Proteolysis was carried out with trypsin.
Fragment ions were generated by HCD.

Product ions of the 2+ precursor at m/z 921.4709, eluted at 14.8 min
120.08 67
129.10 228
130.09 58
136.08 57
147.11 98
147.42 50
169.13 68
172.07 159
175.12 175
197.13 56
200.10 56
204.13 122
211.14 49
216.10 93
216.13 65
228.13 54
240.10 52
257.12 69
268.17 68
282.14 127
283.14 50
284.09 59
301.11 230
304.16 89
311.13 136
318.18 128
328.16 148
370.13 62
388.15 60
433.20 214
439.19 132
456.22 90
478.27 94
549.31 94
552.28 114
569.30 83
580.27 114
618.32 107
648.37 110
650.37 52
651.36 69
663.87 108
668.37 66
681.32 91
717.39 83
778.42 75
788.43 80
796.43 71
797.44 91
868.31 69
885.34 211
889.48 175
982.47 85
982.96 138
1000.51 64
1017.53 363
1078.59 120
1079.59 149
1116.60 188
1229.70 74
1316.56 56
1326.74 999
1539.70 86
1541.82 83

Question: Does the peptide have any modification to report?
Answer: No.

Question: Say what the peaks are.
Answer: 1326.74: y12 | 1017.53: y9 | 301.11: b3 | 1116.60: y10 | 889.48: y8 | 175.12: y1 | 172.07: b2 | 663.87: y12²⁺ | 618.32: y5 | 216.10: int SQ | 717.39: y6 | 1541.82: y14 | 788.43: y7 | 1229.70: y11 | 1000.51: y9-NH3 | 370.13: b4-H2O | 388.15: b4 | 284.09: b3-NH3 | 211.14: int PL

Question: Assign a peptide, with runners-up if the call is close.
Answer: NGESQPLVQTAVTNIDR
Posterior probability: 99%
Other candidates: none in contention

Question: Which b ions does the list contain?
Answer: b2, b3 and b4.

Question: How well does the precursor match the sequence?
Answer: The calculated m/z comes out at 921.4712, for an error of -0.4 ppm.

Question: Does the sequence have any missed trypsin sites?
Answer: None were missed.

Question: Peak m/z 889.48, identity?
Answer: The ion y8 gives the peak at m/z 889.48; it corresponds to the last 8 residues (TAVTNIDR), charge 1+.